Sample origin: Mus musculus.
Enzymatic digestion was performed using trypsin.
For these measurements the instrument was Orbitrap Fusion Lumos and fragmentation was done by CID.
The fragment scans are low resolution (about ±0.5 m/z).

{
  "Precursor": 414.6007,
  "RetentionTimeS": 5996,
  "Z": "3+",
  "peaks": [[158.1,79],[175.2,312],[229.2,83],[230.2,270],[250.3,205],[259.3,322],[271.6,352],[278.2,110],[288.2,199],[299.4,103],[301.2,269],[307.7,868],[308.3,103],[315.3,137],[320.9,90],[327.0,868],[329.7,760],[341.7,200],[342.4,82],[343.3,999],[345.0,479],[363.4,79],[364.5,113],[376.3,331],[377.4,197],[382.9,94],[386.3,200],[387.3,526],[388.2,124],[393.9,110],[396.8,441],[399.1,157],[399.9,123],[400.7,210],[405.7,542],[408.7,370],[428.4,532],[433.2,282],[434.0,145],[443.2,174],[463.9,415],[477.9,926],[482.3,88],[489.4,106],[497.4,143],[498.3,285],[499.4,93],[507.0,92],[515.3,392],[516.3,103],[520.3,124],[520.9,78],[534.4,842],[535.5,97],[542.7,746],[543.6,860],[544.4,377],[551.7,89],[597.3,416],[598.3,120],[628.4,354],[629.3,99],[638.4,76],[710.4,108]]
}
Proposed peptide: (tmt)-LRDIQVLR 99%
Mods: a TMT 6/10/11-plex tag on the N-terminus
Molecular formula: C52[13C]4H101N16[15N]O14
Calculated mass: 1240.7818 Da
Explained intensity: 39%
Backbone bonds with an ion: 7 of 7
Protein: Rhophilin-2 (Rhpn2, Q8BWR8)
Protein positions: 433-440
Species: Mus musculus
Precursor neutral mass: 1240.780 Da
What each peak is:
ion	m/z
y1	175.2
y2	288.2
y3	387.3
y4	515.3
y5	628.4
b1	343.3
b2++	250.3
b3++	307.7
b4++	364.5
b5++	428.4
b6++	477.9
b7++	534.4
y1-NH3	158.1
y6-H2O++	363.4
b2-NH3	482.3
precursor-H2O+++	408.7
y3 iso1	388.2
y4 iso1	516.3
y5 iso1	629.3